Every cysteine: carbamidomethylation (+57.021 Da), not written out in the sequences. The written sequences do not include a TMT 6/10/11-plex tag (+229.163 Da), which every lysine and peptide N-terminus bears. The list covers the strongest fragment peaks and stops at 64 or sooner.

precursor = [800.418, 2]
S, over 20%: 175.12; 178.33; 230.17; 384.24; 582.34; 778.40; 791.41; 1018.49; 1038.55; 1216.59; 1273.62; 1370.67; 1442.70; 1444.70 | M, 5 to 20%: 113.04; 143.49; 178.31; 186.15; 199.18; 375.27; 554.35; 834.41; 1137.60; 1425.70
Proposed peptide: PGPTPSGTNVGSSGR
Certainty: very high
Modified residues: only the fixed ones; Molecular formula: C63[13C]4H111N20[15N]O24; Organism: Homo sapiens
Marked peaks: {"230.17": "whole tag", "1018.49": "y11", "1216.59": "y13", "384.24": "b2", "791.41": "prec-H2O 2+", "582.34": "b4", "1038.55": "b9", "1273.62": "y14", "175.12": "y1", "554.35": "a4", "1425.70": "b14", "834.41": "y9", "1137.60": "b10"}

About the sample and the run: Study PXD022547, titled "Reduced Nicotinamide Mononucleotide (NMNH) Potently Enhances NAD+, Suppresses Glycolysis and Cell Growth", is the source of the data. Organism of origin: Homo sapiens. The protease used was trypsin. Setup: Orbitrap Fusion Lumos, HCD.